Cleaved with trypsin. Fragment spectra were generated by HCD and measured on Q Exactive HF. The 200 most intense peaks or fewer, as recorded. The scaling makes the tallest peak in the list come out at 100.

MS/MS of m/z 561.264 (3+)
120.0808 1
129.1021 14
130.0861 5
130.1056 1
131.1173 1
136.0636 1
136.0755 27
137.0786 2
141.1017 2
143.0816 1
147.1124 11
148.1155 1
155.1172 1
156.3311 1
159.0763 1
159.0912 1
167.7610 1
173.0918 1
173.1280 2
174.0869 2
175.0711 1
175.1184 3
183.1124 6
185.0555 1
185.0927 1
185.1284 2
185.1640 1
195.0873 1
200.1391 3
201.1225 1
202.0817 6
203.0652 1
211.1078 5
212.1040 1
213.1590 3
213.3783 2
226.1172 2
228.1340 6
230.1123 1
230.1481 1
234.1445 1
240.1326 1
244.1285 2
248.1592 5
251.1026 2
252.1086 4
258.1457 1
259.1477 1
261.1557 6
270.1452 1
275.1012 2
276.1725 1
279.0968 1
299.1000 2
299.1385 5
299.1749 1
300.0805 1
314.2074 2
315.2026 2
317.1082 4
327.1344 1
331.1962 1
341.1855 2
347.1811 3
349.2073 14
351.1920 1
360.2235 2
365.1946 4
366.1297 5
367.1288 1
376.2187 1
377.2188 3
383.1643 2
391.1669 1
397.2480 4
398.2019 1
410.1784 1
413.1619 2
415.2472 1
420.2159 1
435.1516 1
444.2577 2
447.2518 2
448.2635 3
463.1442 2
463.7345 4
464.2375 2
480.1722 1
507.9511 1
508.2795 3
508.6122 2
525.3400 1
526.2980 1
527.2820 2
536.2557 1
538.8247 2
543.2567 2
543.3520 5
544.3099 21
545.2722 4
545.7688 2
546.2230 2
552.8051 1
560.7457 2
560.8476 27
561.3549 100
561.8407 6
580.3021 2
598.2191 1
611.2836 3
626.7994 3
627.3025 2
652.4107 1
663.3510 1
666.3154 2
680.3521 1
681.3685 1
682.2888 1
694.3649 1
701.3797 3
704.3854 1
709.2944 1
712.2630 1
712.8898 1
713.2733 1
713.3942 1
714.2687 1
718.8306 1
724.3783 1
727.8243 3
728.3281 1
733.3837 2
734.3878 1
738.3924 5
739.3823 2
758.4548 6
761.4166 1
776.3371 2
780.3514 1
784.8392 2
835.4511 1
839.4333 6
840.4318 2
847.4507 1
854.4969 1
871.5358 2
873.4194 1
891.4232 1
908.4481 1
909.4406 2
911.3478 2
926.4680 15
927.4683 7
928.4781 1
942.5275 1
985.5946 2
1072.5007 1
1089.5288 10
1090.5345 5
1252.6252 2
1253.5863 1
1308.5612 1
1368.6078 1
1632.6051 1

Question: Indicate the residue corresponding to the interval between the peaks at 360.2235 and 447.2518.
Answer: The residue mass of serine (S) is 87.0320, which matches the gap of 87.0283.

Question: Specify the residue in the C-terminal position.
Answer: Lysine, i.e. K.

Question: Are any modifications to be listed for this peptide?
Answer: No, none to report.

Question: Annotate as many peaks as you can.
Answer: 136.0755 (imm. Y); 544.3099 (y5); 926.4680 (y9); 129.1021 (y1-H2O); 147.1124 (y1); 1089.5288 (y10); 927.4683 (y9+i); 228.1340 (b2); 202.0817 (int(NS)); 839.4333 (y8); 261.1557 (y2); 299.1385 (int(YY-CO)); 211.1078 (b2-NH3); 738.3924 (y7); 366.1297 (int(SDY)); 1090.5345 (y10+i); 130.0861 (y1-NH3); 463.7345 (y9^2); 317.1082 (int(NSD)); 545.2722 (y10^2); 626.7994 (y11^2); 200.1391 (a2); 727.8243 (y13^2); 527.2820 (y5-NH3); 447.2518 (y4); 251.1026 (int(YS)); 776.3371 (y14-NH3^2); 545.7688 (y10^2+i); 360.2235 (y3); 383.1643 (int(STGH)); 909.4406 (y9-NH3); 174.0869 (int(NS-CO)); 341.1855 (y6^2); 627.3025 (y11^2+i); 840.4318 (y8+i); 784.8392 (y14^2); 464.2375 (y9^2+i); 299.1000 (int(NSD-H2O)); 137.0786 (imm. Y+i); 413.1619 (b4-NH3); 244.1285 (y2-NH3); 728.3281 (y13^2+i); 279.0968 (int(DY)); 185.0555 (int(SD-H2O)); 908.4481 (y9-H2O); 928.4781 (y9+2i); 185.0927 (int(PS)); 1072.5007 (y10-NH3); 718.8306 (y13-H2O^2); 681.3685 (y6); 526.2980 (y5-H2O); 398.2019 (int(PSVN)); 130.1056 (y1-H2O+i); 327.1344 (int(YY)); 195.0873 (int(GH)); 420.2159 (y8^2); 480.1722 (int(NSDY)); 663.3510 (y6-H2O); 536.2557 (y10-H2O^2); 203.0652 (int(SD)); 148.1155 (y1+i); 175.0711 (int(SD-CO)); 159.0763 (int(TG))

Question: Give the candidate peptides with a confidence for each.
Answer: INSDYYSTGHPSVNK (0.99)